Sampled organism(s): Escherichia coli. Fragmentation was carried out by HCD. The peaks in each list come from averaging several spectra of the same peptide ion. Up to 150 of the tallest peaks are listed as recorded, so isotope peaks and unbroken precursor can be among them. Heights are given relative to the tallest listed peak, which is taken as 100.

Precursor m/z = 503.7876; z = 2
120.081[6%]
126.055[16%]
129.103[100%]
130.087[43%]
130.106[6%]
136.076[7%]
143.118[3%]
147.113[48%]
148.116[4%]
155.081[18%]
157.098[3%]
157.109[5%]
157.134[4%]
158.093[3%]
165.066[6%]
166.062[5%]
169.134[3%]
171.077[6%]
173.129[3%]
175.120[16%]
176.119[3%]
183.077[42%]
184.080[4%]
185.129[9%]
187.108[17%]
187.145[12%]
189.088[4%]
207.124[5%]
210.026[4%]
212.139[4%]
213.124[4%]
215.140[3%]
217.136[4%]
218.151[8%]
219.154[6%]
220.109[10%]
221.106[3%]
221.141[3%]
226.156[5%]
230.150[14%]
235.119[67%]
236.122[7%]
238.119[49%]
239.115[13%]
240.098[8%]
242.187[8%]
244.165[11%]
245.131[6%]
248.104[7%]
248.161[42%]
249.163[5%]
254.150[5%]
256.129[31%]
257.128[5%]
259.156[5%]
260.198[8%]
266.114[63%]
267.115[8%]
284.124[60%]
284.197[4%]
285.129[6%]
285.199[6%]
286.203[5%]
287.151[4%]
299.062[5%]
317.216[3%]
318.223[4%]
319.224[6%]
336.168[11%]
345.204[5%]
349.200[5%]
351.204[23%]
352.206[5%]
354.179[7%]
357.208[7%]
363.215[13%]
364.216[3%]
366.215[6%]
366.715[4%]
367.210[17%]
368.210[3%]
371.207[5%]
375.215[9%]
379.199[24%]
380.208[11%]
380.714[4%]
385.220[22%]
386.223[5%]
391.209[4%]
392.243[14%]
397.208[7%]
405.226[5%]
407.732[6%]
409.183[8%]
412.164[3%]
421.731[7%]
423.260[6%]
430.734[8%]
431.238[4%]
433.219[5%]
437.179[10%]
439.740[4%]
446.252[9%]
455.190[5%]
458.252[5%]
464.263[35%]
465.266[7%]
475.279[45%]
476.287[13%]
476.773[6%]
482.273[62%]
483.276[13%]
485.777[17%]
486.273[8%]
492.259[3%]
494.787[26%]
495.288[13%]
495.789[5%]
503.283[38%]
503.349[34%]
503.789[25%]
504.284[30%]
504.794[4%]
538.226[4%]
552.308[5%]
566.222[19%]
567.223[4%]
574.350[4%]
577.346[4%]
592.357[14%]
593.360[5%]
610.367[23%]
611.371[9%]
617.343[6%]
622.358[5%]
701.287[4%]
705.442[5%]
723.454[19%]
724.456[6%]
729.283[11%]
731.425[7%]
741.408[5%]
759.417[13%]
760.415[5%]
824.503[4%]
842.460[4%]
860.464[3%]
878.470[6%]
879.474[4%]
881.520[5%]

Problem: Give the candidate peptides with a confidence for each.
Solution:
1. [Formyl]-PGTIKPHTK | secure

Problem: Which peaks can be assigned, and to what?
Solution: 147.11 -> y1+, 248.16 -> y2+, 385.22 -> y3+, 482.27 -> y4+, 610.37 -> y5+, 723.45 -> y6+, 824.50 -> y7+, 881.52 -> y8+, 126.06 -> b1+, 183.08 -> b2+, 284.12 -> b3+, 397.21 -> b4+, 622.36 -> b6+, 759.42 -> b7+, 380.21 -> b7++, 860.46 -> b8+, 430.73 -> b8++, 129.10 -> y1-H2O+, 130.09 -> y1-NH3+, 230.15 -> y2-H2O+, 367.21 -> y3-H2O+, 464.26 -> y4-H2O+, 592.36 -> y5-H2O+, 705.44 -> y6-H2O+, 165.07 -> b2-H2O+, 266.11 -> b3-H2O+, 379.20 -> b4-H2O+, 254.15 -> b5-H2O++, 741.41 -> b7-H2O+, 371.21 -> b7-H2O++, 842.46 -> b8-H2O+, 421.73 -> b8-H2O++, 155.08 -> a2+, 256.13 -> a3+, 731.43 -> a7+, 494.79 -> p-H2O++, 503.79 -> p++, 187.15 -> int. TI-CO, 207.12 -> int. PH-CO, 215.14 -> int. TI, 221.11 -> int. HT-H2O, 226.16 -> int. KP, 235.12 -> int. PH, 239.12 -> int. HT, 242.19 -> int. IK, 336.17 -> int. PHT, 363.22 -> int. KPH, 130.11 -> y1-H2O+ isotope, 148.12 -> y1+ isotope, 184.08 -> b2+ isotope, 236.12 -> int. PH isotope, 249.16 -> y2+ isotope, 257.13 -> a3+ isotope, 267.12 -> b3-H2O+ isotope, 285.13 -> b3+ isotope, 364.22 -> int. KPH isotope, 368.21 -> y3-H2O+ isotope, 380.71 -> b7++ isotope, 386.22 -> y3+ isotope, 431.24 -> b8++ isotope, 465.27 -> y4-H2O+ isotope, 483.28 -> y4+ isotope, 495.29 -> p-H2O++ isotope, 495.79 -> p-H2O++ 2nd isotope, 504.28 -> p++ isotope, 504.79 -> p++ 2nd isotope, 593.36 -> y5-H2O+ isotope, 611.37 -> y5+ isotope, 724.46 -> y6+ isotope, 760.42 -> b7+ isotope

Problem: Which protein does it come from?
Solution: Elongation factor Tu 2 (tufB, P0CE48), residues 296 to 304; the same sequence is also encoded elsewhere (other genes: 1).

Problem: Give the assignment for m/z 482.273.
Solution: The ion observed at m/z 482.273 is y4+. It represents the last 4 residues (PHTK), charge 1+.

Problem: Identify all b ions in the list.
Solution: b1, b2, b3, b4, b6, b7 and b8.

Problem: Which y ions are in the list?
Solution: y1, y2, y3, y4, y5, y6, y7 and y8.